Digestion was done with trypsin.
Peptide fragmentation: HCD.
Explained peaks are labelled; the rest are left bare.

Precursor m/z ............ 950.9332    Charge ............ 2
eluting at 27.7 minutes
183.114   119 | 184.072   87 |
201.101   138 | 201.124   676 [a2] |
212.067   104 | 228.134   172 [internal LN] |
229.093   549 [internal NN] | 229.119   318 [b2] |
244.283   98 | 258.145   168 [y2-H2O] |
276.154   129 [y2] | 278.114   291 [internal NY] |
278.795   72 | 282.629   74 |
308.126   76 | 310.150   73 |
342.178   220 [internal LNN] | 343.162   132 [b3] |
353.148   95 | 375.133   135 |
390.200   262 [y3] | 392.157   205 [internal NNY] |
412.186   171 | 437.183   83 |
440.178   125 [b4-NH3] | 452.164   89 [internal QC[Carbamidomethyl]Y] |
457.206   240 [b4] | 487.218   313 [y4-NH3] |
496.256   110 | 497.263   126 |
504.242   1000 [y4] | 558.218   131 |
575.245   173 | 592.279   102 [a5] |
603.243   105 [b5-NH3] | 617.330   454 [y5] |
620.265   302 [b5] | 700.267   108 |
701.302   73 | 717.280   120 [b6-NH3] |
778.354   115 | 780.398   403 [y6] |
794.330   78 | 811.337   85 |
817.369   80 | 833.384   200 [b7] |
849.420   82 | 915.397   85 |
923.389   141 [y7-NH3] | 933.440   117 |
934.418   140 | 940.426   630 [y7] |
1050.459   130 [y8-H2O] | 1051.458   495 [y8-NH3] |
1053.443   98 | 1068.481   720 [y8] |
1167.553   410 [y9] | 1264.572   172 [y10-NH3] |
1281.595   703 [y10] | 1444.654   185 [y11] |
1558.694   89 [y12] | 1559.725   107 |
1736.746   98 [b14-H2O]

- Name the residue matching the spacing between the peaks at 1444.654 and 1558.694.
  The gap comes to 114.040. The residue that fits is asparagine (N), residue mass 114.043.

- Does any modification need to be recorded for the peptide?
  The answer is yes: carbamidomethylation on C9.

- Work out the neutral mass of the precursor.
  Subtract 1.00728 from the m/z and multiply the result by 2: 1899.852 Da.

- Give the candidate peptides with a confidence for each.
  DLNNYNVQC[Carbamidomethyl]YINNEK 99%